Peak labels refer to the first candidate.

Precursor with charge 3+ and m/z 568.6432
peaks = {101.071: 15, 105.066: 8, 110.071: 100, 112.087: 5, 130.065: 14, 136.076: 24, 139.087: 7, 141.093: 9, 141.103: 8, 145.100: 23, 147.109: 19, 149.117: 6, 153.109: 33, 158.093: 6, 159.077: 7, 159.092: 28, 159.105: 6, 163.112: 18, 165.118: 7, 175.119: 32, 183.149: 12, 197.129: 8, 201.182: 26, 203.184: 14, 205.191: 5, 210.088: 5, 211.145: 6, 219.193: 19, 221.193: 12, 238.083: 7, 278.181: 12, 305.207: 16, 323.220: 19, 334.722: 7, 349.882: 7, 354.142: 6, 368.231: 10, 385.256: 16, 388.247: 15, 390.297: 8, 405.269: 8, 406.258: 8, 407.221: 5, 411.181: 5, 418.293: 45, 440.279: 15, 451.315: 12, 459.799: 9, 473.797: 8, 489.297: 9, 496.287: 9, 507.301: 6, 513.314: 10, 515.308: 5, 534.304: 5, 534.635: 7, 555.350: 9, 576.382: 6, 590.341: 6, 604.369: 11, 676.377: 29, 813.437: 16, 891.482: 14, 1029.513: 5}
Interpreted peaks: y1 +R = 175.119, y3 +PL = 385.256, y4 +Q = 513.314, y5 +Y = 676.377, y6 +H = 813.437, y6++ = 407.221, y8 +TD = 1029.513, b1 +(itraq8)-L = 418.293, b2 +W = 604.369, b5 +ATD = 891.482, y1-NH3 = 158.093, y3-NH3 = 368.231, y4-NH3 = 496.287, a1 = 390.297, a2 = 576.382, internal-PL-CO = 183.149, internal-PL = 211.145, internal-TDH = 354.142, imm Q = 101.071, imm H = 110.071, imm R-NH3 = 112.087, imm Y = 136.076, imm W = 159.092
Best hit: (itraq8)-LWATDHYQPLR
Reliability: almost certain, 99%
Could also be: none found
Modified residues: an iTRAQ 8-plex tag on the N-terminus; Elemental formula: C72[13C]7H118N21[15N]O20; Calculated monoisotopic mass: 1702.9098 Da; Explained intensity: 48%; Cleavages seen: 8 of 10; From protein: Transcription initiation factor TFIID subunit 5 (TAF5, A0A8C2R2B2); Residues: 611-621; Precursor neutral mass: 1702.908 Da; Residues whose order the peaks leave open: T4-D5, P9-L10

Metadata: Sample from Capra hircus. Sample conditions: strain: Anhui white goat; material: ovary; itraq mix: prepubertal and pubertal ovaries. Proteins were digested with trypsin. The mass spectrometer used for acquisition was Q Exactive HF.